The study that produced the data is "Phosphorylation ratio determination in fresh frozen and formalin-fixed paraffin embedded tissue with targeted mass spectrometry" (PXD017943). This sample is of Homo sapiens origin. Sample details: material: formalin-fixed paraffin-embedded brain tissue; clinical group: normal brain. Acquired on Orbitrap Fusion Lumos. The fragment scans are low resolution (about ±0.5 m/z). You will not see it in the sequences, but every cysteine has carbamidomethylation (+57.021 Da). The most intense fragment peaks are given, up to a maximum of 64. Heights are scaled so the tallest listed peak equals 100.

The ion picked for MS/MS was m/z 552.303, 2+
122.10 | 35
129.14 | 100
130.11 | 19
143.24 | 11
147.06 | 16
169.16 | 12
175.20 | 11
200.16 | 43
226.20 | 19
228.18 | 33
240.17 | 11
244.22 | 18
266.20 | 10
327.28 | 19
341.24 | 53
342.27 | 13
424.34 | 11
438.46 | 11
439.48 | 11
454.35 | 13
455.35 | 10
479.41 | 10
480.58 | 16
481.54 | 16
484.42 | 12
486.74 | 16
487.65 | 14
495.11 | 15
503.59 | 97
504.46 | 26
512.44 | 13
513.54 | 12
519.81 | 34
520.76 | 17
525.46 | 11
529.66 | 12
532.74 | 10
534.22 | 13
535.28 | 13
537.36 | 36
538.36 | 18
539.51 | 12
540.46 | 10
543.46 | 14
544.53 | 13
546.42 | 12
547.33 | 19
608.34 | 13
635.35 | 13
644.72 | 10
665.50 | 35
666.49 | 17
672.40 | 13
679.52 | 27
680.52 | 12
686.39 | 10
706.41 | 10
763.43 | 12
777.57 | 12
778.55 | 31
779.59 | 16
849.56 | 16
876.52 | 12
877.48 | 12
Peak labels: {"175.20": "y1", "876.52": "y8", "228.18": "b2", "608.34": "b6", "341.24": "y7-H3PO4^2", "778.55": "y8-H3PO4", "200.16": "a2", "503.59": "precursor-H3PO4^2", "543.46": "precursor-H2O^2", "779.59": "y8-H3PO4 M+1"}
Proposed peptides:
  KVPGILS[Phospho]PGR: 99%
Modified residues: phosphorylation on S7 | Monoisotopic mass: 1102.5900 Da | Matched intensity: 26% | Residues whose order the peaks leave open: K1-V2, P3-L6, S7-G9